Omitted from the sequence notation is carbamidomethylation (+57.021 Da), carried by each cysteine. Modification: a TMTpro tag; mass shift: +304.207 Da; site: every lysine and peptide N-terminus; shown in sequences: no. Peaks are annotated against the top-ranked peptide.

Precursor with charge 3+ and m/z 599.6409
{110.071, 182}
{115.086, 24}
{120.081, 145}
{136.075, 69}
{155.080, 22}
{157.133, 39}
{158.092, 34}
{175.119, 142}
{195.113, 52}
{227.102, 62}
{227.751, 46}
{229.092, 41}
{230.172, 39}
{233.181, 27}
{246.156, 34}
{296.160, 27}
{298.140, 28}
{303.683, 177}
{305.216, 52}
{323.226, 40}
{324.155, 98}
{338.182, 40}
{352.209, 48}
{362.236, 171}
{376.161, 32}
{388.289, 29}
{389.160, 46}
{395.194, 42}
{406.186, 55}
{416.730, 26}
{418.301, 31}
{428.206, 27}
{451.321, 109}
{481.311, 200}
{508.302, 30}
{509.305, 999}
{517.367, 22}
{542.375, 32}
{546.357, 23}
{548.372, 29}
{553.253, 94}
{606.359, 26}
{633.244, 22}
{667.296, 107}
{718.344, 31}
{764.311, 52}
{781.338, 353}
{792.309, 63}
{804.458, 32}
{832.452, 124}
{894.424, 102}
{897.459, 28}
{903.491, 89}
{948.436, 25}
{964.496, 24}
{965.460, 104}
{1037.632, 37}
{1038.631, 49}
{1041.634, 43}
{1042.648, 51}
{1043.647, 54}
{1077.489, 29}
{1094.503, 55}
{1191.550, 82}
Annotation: 120.081 is Imm-F; 158.092 is y1-NH3; 175.119 is y1; 195.113 is internal PP; 227.102 is internal PE; 229.092 is internal NN; 246.156 is y2; 298.140 is internal PEA; 305.216 is intact tag; 324.155 is internal PPE; 362.236 is b1; 376.161 is internal NNF; 389.160 is y3-NH3; 395.194 is internal PPEA; 406.186 is y3; 481.311 is a2; 509.305 is b2; 553.253 is y4; 606.359 is b3; 667.296 is y5; 718.344 is y12++; 764.311 is y6-NH3; 781.338 is y6; 804.458 is a5; 832.452 is b5; 894.424 is y7; 903.491 is b6; 948.436 is y8-NH3; 965.460 is y8; 1077.489 is y9-NH3; 1094.503 is y9; 1191.550 is y10
Likeliest peptide: GFPPEAINNFCAR
Est. probability: 99%
PTMs: only the fixed ones | Elemental formula: C74[13C]7H122N20[15N]2O22S | Calculated monoisotopic mass: 1795.9000 Da | Precursor mass error: +0.5 ppm | Cleavages seen: 12 of 12 | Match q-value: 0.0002 | Species: Homo sapiens | Measured neutral mass: 1795.901 Da | Stretches of unproven order: none

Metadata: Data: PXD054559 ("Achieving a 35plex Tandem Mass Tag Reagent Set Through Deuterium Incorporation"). Derived from Homo sapiens. Recorded for this sample: material: cells. Digestion enzyme: trypsin. Fragmentation method: HCD.